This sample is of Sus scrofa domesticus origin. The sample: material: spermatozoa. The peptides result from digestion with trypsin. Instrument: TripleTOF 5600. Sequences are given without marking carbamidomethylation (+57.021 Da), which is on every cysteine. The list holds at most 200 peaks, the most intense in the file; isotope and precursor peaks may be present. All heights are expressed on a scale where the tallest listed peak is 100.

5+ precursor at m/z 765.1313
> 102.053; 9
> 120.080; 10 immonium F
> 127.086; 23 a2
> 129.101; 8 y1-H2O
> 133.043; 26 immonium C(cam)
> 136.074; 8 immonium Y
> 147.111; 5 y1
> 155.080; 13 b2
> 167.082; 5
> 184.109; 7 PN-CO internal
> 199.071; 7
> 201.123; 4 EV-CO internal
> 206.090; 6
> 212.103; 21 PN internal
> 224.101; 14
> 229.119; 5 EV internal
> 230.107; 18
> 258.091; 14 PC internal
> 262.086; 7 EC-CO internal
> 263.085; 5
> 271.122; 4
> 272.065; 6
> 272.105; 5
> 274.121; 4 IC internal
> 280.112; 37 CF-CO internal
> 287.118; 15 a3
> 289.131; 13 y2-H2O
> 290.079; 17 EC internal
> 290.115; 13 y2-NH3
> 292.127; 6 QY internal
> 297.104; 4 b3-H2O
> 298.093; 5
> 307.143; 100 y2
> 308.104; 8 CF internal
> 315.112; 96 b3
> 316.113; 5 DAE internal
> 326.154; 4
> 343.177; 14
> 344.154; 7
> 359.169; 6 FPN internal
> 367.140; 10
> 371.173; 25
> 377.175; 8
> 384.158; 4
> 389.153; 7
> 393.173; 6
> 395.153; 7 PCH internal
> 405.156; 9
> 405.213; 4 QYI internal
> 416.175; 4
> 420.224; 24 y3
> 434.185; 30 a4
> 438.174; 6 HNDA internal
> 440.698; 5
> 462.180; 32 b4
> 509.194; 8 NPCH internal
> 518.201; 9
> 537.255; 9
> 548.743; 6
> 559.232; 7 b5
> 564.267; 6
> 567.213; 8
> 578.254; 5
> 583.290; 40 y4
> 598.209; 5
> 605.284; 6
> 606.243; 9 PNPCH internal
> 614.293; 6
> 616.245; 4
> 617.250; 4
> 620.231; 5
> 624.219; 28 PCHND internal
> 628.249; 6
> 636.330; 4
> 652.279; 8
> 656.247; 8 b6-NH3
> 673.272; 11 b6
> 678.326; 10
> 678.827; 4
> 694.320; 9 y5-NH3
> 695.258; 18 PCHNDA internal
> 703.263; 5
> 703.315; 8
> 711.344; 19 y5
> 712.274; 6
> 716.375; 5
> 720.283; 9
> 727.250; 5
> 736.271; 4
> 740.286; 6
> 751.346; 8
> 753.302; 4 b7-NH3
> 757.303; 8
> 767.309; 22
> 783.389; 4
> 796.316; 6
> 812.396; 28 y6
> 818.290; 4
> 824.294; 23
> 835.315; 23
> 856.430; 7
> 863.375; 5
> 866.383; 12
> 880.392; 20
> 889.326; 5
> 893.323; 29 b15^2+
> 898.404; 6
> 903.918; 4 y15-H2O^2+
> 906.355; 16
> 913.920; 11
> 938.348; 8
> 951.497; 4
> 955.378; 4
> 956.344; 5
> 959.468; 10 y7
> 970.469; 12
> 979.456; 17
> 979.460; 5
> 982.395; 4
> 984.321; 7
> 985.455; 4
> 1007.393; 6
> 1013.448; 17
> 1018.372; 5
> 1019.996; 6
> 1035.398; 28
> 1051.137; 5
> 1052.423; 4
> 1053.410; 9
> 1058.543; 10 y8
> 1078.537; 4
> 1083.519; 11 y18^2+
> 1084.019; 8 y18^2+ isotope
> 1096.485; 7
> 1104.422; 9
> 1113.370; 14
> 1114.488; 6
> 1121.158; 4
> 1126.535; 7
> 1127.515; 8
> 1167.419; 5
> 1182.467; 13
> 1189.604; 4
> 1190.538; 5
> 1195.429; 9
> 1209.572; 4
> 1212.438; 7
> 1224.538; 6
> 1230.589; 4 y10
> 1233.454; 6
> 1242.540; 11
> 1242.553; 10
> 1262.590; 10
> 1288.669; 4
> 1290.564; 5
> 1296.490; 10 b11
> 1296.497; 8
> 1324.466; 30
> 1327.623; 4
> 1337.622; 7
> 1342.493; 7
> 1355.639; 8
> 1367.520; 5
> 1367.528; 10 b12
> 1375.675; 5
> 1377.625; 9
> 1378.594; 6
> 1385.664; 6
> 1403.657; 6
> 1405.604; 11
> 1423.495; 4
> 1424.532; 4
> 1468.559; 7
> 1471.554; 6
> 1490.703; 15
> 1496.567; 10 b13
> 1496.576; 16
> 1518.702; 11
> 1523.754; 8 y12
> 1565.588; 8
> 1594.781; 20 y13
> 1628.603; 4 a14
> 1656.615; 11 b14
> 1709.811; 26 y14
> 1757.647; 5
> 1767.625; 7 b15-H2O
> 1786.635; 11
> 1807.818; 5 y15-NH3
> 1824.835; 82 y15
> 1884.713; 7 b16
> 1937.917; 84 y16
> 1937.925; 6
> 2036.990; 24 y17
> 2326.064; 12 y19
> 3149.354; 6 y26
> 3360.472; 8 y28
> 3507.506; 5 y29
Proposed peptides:
1) GPCFPNPCHNDAECEVIDDAHRGDVFTQYICK (near certain, 99%)
Modifications: only the fixed ones | Calculated mass: 3820.6127 Da | Error: +1.9 ppm | Matched intensity: 53% | Backbone bonds with an ion: 24 of 31 | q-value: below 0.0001 | Neutral mass: 3820.620 Da | Order not fixed by the main ion series: G1-P2, P7-D11, H21-R22, G23-D24